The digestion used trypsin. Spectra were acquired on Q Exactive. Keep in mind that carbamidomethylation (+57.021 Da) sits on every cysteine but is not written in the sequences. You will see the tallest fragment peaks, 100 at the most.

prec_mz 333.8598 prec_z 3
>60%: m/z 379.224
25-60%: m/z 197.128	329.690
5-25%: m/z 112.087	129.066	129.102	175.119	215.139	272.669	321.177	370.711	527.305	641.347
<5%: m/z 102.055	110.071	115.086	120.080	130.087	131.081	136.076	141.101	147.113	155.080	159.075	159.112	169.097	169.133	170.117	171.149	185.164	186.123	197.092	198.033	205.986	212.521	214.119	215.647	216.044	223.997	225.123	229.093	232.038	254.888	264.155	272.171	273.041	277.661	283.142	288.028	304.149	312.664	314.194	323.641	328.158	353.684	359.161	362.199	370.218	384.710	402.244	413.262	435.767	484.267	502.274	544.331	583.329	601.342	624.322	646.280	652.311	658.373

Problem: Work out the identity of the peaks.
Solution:
102.055,a1
112.087,imm. R-NH3
175.119,y1
186.123,internal VN-CO
214.119,internal VN
215.139,a2
215.647,y3^2
225.123,b2-H2O
229.093,internal NN
264.155,y4-NH3^2
272.669,y4^2
314.194,y2-NH3
321.177,y5-NH3^2
328.158,internal VNN
329.690,y5^2
370.218,internal NVR
370.711,y6-NH3^2
379.224,y6^2
413.262,y3-NH3
435.767,y7^2
527.305,y4-NH3
544.331,y4
641.347,y5-NH3
658.373,y5

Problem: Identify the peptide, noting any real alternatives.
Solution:
1. EIVNNVRR - very high

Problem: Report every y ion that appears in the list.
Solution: y1, y3, y4, y5, y6 and y7.